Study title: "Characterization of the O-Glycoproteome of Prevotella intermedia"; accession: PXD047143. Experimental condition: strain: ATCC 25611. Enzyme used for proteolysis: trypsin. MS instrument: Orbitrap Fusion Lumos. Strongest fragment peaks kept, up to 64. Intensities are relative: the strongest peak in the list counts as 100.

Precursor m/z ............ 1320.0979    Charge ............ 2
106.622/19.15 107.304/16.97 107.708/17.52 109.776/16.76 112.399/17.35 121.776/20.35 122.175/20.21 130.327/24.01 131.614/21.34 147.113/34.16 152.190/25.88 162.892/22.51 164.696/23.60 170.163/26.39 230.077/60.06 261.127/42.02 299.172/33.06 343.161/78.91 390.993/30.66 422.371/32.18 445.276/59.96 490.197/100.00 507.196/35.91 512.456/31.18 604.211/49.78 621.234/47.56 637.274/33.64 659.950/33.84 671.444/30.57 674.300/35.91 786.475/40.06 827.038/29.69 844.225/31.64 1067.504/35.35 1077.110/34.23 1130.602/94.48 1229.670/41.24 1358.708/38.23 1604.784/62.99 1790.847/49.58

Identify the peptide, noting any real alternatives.
DNIM(ox)MVEGEMDEVSEQDLINALK
Conf.: probable, 90%
Lower-ranked matches: DNIMM(ox)VEGEMDEVSEQDLINALK, outside chance, 10%
The site of the modification is ambiguous.

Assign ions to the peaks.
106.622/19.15[?] 107.304/16.97[?] 107.708/17.52[?] 109.776/16.76[?] 112.399/17.35[?] 121.776/20.35[?] 122.175/20.21[?] 130.327/24.01[?] 131.614/21.34[?] 147.113/34.16[y(1)] 152.190/25.88[?] 162.892/22.51[?] 164.696/23.60[?] 170.163/26.39[?] 230.077/60.06[b(2)] 261.127/42.02[internal-IM(ox)] 299.172/33.06[internal-INA] 343.161/78.91[b(3)] 390.993/30.66[?] 422.371/32.18[?] 445.276/59.96[y(4)] 490.197/100.00[b(4)] 507.196/35.91[internal-M(ox)MVE] 512.456/31.18[?] 604.211/49.78[b(5)-NH3] 621.234/47.56[b(5)] 637.274/33.64[?] 659.950/33.84[?] 671.444/30.57[y(6)] 674.300/35.91[?] 786.475/40.06[y(7)] 827.038/29.69[?] 844.225/31.64[?] 1067.504/35.35[?] 1077.110/34.23[?] 1130.602/94.48[y(10)] 1229.670/41.24[y(11)] 1358.708/38.23[y(12)] 1604.784/62.99[y(14)] 1790.847/49.58[y(16)]